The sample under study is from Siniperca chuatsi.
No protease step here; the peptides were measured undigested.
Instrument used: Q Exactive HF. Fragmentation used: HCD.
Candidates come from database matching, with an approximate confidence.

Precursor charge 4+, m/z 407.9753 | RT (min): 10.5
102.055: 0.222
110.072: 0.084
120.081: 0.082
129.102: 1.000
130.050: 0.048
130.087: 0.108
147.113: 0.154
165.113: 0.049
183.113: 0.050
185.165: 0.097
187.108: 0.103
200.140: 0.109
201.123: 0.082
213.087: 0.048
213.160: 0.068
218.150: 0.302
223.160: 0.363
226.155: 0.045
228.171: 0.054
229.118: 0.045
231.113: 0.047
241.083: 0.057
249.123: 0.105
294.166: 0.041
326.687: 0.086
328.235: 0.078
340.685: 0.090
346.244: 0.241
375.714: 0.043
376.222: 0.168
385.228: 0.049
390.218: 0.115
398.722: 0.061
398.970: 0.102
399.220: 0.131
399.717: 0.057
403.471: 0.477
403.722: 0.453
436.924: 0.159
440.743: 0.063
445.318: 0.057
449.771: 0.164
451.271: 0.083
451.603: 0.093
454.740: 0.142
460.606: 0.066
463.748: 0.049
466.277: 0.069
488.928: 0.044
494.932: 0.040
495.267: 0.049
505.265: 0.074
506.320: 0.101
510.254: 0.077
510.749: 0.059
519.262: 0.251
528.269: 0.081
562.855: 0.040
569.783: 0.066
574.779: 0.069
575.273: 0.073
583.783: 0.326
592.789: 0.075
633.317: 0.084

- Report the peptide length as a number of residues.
  The peptide is 13 residues long.

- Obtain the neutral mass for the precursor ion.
  1627.872 Da [(m/z − 1.00728) × 4].

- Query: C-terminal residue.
  It is lysine (K).

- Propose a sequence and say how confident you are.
  EFKRHVEEEVKAK
Certainty: very strong
Other possibilities: none found

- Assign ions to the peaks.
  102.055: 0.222 a(1)
110.072: 0.084 imm H
120.081: 0.082 imm F
129.102: 1.000 y(1)-H2O
130.050: 0.048 unknown
130.087: 0.108 y(1)-NH3
147.113: 0.154 y(1)
165.113: 0.049 y(3)-NH3++
183.113: 0.050 unknown
185.165: 0.097 unknown
187.108: 0.103 unknown
200.140: 0.109 y(2)-H2O
201.123: 0.082 y(2)-NH3
213.087: 0.048 unknown
213.160: 0.068 unknown
218.150: 0.302 y(2)
223.160: 0.363 y(4)++
226.155: 0.045 unknown
228.171: 0.054 int VK
229.118: 0.045 int VE
231.113: 0.047 unknown
241.083: 0.057 unknown
249.123: 0.105 a(2)
294.166: 0.041 int RH
326.687: 0.086 unknown
328.235: 0.078 y(3)-H2O
340.685: 0.090 b(5)-H2O++
346.244: 0.241 y(3)
375.714: 0.043 y(12)++++
376.222: 0.168 unknown
385.228: 0.049 unknown
390.218: 0.115 b(6)-H2O++
398.722: 0.061 unknown
398.970: 0.102 unknown
399.220: 0.131 b(6)++
399.717: 0.057 unknown
403.471: 0.477 parent-H2O++++
403.722: 0.453 parent-NH3++++
436.924: 0.159 unknown
440.743: 0.063 unknown
445.318: 0.057 y(4)
449.771: 0.164 unknown
451.271: 0.083 unknown
451.603: 0.093 unknown
454.740: 0.142 b(7)-H2O++
460.606: 0.066 unknown
463.748: 0.049 b(7)++
466.277: 0.069 unknown
488.928: 0.044 unknown
494.932: 0.040 b(12)+++
495.267: 0.049 b(12)+++ M+1
505.265: 0.074 unknown
506.320: 0.101 unknown
510.254: 0.077 unknown
510.749: 0.059 unknown
519.262: 0.251 b(8)-H2O++
528.269: 0.081 b(8)++
562.855: 0.040 unknown
569.783: 0.066 unknown
574.779: 0.069 unknown
575.273: 0.073 unknown
583.783: 0.326 b(9)-H2O++
592.789: 0.075 b(9)++
633.317: 0.084 b(10)-H2O++